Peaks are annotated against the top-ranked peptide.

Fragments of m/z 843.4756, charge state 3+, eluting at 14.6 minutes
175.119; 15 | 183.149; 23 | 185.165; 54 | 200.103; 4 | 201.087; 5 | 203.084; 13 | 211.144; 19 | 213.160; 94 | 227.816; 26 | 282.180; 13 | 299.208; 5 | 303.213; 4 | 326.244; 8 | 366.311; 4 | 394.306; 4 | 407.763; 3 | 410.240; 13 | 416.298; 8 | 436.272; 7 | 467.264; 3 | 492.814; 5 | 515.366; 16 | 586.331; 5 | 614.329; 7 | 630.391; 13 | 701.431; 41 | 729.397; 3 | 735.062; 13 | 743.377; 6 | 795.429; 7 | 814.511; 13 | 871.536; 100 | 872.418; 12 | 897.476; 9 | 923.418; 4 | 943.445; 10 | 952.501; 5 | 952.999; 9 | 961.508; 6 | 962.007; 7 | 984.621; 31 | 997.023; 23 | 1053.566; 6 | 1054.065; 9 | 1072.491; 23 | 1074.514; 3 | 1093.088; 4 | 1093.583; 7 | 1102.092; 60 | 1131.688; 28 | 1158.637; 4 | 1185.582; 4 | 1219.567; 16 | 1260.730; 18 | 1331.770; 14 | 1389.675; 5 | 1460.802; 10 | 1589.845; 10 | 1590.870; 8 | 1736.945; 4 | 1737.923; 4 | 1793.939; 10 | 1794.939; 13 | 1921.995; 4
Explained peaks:
175.12,y1 +R
303.21,y2 +K
416.30,y3 +L
515.37,y4 +V
630.39,y5 +D
701.43,y6 +A
814.51,y7 +I
407.76,y7++
871.54,y8 +G
436.27,y8++
984.62,y9 +I
492.81,y9++
1131.69,y10 +F
1260.73,y11 +E
1331.77,y12 +A
1460.80,y13 +E
1589.85,y14 +E
795.43,y14++
1793.94,y16 +GF
897.48,y16++
1922.00,y17 +Q
961.51,y17++
997.02,y18++ +A
1053.57,y19++ +L
1102.09,y20++ +P
735.06,y20+++
1158.64,y21++ +I
213.16,b2 +VL
326.24,b3 +I
952.50,y17-H2O++
953.00,y17-NH3++
1093.09,y20-H2O++
1093.58,y20-NH3++
185.17,a2
183.15,internal IP-CO
200.10,internal AQ
201.09,internal EA
211.14,internal IP
282.18,internal PLA
410.24,internal PLAQ
467.26,internal PLAQG
614.33,internal PLAQGF
962.01,y17++ 13C
1054.07,y19++ 13C
1794.94,y16 13C
Best candidate: VLIPLAQGFEEAEFIGIADVLKR
Posterior probability: 99%
Elemental formula: C118H190N28O33
Monoisotopic mass: 2527.4050 Da
Backbone bonds with an ion: 20 of 22
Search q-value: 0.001
Observed mass: 2527.405 Da
Stretches of unproven order: V1-L2, G8-F9

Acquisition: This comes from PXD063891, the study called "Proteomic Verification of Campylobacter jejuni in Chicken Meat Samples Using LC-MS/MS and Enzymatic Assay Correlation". Sample species: Campylobacter jejuni. Bacterial colonies isolated from retail chicken meat, screened with a chromogenic hippuricase assay for Campylobacter jejuni, were analysed by shotgun proteomics to verify species identity. Isolates with both positive and negative enzymatic results were included. Protease used: trypsin. Acquisition was done on Orbitrap Exploris 240.